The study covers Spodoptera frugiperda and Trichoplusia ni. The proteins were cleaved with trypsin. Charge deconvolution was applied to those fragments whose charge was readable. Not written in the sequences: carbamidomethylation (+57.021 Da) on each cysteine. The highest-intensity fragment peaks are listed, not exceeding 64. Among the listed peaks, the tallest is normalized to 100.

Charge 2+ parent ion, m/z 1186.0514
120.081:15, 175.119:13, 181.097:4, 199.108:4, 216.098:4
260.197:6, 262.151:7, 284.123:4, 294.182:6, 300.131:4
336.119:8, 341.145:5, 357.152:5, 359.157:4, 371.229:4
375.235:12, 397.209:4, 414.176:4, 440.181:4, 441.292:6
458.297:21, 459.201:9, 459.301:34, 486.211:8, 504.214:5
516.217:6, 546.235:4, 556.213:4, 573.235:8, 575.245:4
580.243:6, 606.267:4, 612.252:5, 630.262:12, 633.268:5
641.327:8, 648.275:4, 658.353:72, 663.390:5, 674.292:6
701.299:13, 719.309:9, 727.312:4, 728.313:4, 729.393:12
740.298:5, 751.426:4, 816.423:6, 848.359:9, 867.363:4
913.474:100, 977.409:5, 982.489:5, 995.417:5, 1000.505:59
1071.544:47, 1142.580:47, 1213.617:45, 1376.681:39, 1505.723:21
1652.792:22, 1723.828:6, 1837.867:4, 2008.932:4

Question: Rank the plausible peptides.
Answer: AGSFGGGGGAFEYAAASPSAPGELSR
Reliability: 0.99

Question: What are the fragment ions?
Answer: 120.081 imm. F, 175.119 y1, 216.098 b3, 262.151 y2, 284.123 internal PGE, 375.235 y3, 397.209 internal PGEL, 440.181 internal FEY, 459.201 b6-H2O, 516.217 b7-H2O, 630.262 b9-H2O, 641.327 y6-NH3, 648.275 b9, 658.353 y6, 701.299 b10-H2O, 719.309 b10, 729.393 y7, 816.423 y8, 913.474 y9, 977.409 b12-H2O, 982.489 y10-H2O, 995.417 b12, 1000.505 y10, 1071.544 y11, 1142.580 y12, 1213.617 y13, 1376.681 y14, 1505.723 y15, 1652.792 y16, 1723.828 y17, 1837.867 y19, 2008.932 y22

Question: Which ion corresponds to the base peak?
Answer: The ion y9 gives the peak at m/z 913.474; it corresponds to the last 9 residues (PSAPGELSR), charge 1+.

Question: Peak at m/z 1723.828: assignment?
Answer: The peak at m/z 1723.828 is the ion y17, which here means the last 17 residues (AFEYAAASPSAPGELSR), charge 1+.

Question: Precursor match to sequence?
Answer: Referenced to the computed m/z of 1186.0511, the error is +0.3 ppm.